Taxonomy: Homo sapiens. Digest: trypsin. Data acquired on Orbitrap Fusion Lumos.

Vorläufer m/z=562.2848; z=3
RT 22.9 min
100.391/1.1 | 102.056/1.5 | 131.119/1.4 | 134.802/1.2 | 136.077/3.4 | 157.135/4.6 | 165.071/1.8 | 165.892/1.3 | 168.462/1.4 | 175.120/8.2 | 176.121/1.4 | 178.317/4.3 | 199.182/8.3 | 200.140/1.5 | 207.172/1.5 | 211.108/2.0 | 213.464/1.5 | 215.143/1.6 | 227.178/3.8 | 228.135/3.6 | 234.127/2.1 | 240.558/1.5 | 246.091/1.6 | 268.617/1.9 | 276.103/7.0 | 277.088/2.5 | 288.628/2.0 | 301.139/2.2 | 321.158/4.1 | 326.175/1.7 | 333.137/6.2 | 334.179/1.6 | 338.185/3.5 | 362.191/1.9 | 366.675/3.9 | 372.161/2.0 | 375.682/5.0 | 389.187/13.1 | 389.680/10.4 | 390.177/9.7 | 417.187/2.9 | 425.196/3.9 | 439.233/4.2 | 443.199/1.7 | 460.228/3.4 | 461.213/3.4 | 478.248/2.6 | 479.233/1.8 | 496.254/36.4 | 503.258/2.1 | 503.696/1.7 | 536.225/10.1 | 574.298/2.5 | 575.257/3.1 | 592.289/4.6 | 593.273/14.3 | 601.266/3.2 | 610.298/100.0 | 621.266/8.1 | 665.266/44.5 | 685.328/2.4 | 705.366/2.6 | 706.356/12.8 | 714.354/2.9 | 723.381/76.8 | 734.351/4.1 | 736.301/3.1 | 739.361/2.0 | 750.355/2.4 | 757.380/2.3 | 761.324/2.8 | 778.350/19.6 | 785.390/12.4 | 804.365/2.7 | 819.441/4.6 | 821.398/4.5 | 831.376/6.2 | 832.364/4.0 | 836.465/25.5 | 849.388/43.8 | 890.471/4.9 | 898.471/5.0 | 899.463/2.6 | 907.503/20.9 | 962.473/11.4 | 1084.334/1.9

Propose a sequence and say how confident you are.
M(ox)QLM(ox)ELAILNGTYR [very strong, 99%]

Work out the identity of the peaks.
610.30: y_5; 723.38: y_6; 665.27: b_5; 849.39: b_7; 496.25: y_4; 836.47: y_7; 907.50: y_8; 778.35: b_6; 593.27: y_5-NH3; 389.19: b_3; 706.36: y_6-NH3; 785.39: b_7-CH4SO; 962.47: b_8; 536.23: b_4; 199.18: int IL-CO; 175.12: y_1; 276.10: b_2; 831.38: b_7-H2O; 898.47: b_8-CH4SO; 890.47: y_8-NH3; 819.44: y_7-NH3; 592.29: y_5-H2O; 821.40: a_7; 439.23: y_3; 321.16: y_2-NH3; 832.36: b_7-NH3; 227.18: int IL; 228.14: int LN; 338.19: y_2; 136.08: imm. Y; 601.27: b_5-CH4SO; 714.35: b_6-CH4SO; 761.32: b_6-NH3; 478.25: y_4-H2O; 277.09: int M(ox)E; 750.36: a_6; 503.26: int LM(ox)EL; 372.16: b_3-NH3; 362.19: y_6++; 102.06: imm. E; 200.14: int LN-CO

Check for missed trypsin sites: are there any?
Zero missed sites.

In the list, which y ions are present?
y1, y2, y3, y4, y5, y6, y7 and y8.